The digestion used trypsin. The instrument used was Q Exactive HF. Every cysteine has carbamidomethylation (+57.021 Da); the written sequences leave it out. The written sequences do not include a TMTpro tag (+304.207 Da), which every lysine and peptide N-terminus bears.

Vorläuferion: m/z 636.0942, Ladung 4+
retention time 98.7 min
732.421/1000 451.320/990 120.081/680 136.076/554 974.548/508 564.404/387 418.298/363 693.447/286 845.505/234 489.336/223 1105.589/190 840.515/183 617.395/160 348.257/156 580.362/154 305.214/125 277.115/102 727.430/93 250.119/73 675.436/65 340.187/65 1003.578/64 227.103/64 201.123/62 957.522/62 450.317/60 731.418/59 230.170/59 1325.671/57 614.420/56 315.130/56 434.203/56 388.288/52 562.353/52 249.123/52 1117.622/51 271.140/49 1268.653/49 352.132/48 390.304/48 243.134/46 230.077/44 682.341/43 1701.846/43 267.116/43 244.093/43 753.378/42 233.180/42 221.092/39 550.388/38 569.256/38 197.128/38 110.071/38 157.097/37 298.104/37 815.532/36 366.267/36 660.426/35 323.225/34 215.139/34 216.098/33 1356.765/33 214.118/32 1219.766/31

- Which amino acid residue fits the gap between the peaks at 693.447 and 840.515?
  The separation is 147.068, consistent with phenylalanine (F) at residue mass 147.068.

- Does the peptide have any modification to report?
  No modification to report.

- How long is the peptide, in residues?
  It contains 16 residues.

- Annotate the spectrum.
  451.320 y(1) +K, 564.404 y(2) +I, 693.447 y(3) +E, 840.515 y(4) +F, 1003.578 y(5) +Y, 1117.622 y(6) +N, 418.298 b(1) +I, 489.336 b(2) +A, 617.395 b(3) +Q, 732.421 b(4) +D, 845.505 b(5) +L, 974.548 b(6) +E, 1105.589 b(7) +M, 1268.653 b(8) +Y, 1325.671 b(9) +G, 1701.846 b(12) +VNY, 675.436 y(3)-18, 957.522 b(6)-17, 390.304 a(1), 157.097 internal GV, 214.118 internal VN, 215.139 internal LE-28, 216.098 internal QD-28, 221.092 internal YG, 243.134 internal LE, 244.093 internal QD, 271.140 internal GVN, 315.130 internal AQD, 352.132 internal MYG, 434.203 internal YGVN, 120.081 immonium F, 136.076 immonium Y, 305.214 cleaved tag

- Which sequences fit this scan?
  IAQDLEMYGVNYFEIK
Estimated confidence: 99%